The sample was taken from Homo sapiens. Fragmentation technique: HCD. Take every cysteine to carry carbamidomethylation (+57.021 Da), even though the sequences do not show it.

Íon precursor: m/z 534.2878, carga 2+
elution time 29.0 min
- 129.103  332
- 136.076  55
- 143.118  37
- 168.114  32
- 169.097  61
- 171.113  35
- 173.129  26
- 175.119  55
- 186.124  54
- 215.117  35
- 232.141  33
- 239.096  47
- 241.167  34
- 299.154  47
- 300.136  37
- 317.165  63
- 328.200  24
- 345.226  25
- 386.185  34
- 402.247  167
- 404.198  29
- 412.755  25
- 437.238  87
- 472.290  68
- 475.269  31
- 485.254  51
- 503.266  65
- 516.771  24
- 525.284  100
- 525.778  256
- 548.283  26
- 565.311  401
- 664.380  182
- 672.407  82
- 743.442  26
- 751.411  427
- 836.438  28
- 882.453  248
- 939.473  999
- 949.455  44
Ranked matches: {"KGMSVYGLGR": 0.99}
PTMs: none | Monoisotopic mass: 1066.5593 Da | Share of listed intensity explained: 82% | Bonds covered: 9 of 9 | From protein: Calponin-3 (CNN3, Q15417) | Location: 256-265 | Species: Homo sapiens | Neutral mass: 1066.561 Da | Order not shown by the fragments: none
Annotated peaks:
- 129.103  332 ?
- 136.076  55 immonium Y
- 143.118  37 internal GL-CO
- 168.114  32 b2-H2O
- 169.097  61 b2-NH3
- 171.113  35 internal GL
- 173.129  26 ?
- 175.119  55 y1
- 186.124  54 b2
- 215.117  35 y2-NH3
- 232.141  33 y2
- 239.096  47 ?
- 241.167  34 ?
- 299.154  47 b3-H2O
- 300.136  37 b3-NH3
- 317.165  63 b3
- 328.200  24 y3-NH3
- 345.226  25 y3
- 386.185  34 b4-H2O
- 402.247  167 y4
- 404.198  29 b4
- 412.755  25 ?
- 437.238  87 ?
- 472.290  68 ?
- 475.269  31 a5
- 485.254  51 b5-H2O
- 503.266  65 b5
- 516.771  24 ?
- 525.284  100 parent-H2O++
- 525.778  256 parent-NH3++
- 548.283  26 y5-NH3
- 565.311  401 y5
- 664.380  182 y6
- 672.407  82 ?
- 743.442  26 ?
- 751.411  427 y7
- 836.438  28 b8
- 882.453  248 y8
- 939.473  999 y9
- 949.455  44 ?